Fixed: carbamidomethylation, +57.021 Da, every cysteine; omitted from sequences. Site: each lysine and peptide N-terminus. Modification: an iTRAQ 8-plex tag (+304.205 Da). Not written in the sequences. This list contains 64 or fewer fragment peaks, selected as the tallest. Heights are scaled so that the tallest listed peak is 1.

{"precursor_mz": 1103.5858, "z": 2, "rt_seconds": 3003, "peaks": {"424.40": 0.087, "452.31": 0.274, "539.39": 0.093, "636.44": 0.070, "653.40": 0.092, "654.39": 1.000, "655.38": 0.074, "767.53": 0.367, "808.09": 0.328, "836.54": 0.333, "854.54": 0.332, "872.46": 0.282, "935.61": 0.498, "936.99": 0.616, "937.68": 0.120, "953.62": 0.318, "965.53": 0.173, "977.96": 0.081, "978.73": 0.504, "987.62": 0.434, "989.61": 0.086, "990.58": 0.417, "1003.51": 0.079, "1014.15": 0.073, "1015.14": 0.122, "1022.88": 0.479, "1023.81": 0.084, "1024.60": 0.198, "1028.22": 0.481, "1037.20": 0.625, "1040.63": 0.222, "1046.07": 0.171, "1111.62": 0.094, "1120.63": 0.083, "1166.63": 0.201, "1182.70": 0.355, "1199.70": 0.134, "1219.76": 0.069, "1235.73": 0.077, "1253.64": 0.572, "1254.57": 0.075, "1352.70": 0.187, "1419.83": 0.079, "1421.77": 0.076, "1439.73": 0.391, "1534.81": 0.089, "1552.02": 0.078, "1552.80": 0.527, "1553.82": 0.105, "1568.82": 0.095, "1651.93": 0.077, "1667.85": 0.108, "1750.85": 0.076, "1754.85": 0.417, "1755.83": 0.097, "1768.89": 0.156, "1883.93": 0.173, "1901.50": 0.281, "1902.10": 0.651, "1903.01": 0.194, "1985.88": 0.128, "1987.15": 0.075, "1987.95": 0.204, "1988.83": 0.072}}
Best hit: FSDLSVSAAKEETVD
Confidence in the match: high, 99%
Modifications: only the fixed ones; Elemental formula: C82[13C]14H156N22[15N]2O34; Calculated mass: 2205.1626 Da; Mass error: -2.5 ppm; Share of listed intensity explained: 63%; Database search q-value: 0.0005; Neutral mass: 2205.157 Da
Marked peaks:
a1 424.40
b1 452.31
b2 539.39
b3-H2O 636.44
b3 654.39
b3 isotope 655.38
b4 767.53
b10++ 808.09
b5-H2O 836.54
b5 854.54
b11++ 872.46
b6-H2O 935.61
b12++ 936.99
b6 953.62
b13++ 987.62
y6 1024.60
b14++ 1037.20
b7 1040.63
b8 1111.62
y8 1166.63
b9 1182.70
y9-H2O 1235.73
y9 1253.64
y9 isotope 1254.57
y10 1352.70
y11-H2O 1421.77
y11 1439.73
y12-H2O 1534.81
y12 1552.80
y12 isotope 1553.82
y13 1667.85
y14 1754.85
y14 isotope 1755.83

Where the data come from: Organism: Rattus rattus. Recorded for this sample: material: INS-1E insulinoma cells; strain: INS-1E. enzyme=trypsin. Instrument used: LTQ Orbitrap Velos. Fragmentation used: CID. Fragments were measured at unit resolution, so match them within 0.5 m/z.